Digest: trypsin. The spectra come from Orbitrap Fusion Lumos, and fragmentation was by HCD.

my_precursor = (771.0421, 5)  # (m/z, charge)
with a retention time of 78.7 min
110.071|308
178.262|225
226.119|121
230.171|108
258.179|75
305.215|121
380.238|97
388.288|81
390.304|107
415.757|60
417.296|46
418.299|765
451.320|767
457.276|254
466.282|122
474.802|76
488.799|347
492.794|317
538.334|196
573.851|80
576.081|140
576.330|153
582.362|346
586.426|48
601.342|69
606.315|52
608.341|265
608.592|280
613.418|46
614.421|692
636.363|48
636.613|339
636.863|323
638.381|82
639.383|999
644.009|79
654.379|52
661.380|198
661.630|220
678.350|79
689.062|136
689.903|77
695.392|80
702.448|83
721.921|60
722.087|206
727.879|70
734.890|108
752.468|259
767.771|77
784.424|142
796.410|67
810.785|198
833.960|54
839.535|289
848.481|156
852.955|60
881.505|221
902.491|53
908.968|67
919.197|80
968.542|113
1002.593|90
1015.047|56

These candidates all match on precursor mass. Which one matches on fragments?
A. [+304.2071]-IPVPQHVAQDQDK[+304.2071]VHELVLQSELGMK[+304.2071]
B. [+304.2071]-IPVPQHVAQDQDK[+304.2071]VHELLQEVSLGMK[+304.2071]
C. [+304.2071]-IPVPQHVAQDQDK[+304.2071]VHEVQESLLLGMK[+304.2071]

A, that is, [+304.2071]-IPVPQHVAQDQDK[+304.2071]VHELVLQSELGMK[+304.2071]. Looking at matched b and y ions, we get 20 for A, 17 for B and 16 for C.

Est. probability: 99%
Ions assigned: 110.071 = imm. H; 226.119 = int(PQ); 305.215 = tag ion; 390.304 = a1; 418.299 = b1; 451.320 = y1; 488.799 = b6++; 538.334 = b7++; 573.851 = b8++; 582.362 = y2; 586.426 = a3; 614.421 = b3; 639.383 = y3; 689.062 = b13+++; 695.392 = b10++; 722.087 = b14+++; 752.468 = y4; 767.771 = b15+++; 810.785 = b16+++; 839.535 = b5; 848.481 = b17+++; 881.505 = y5; 902.491 = y18+++; 919.197 = b19+++; 968.542 = y6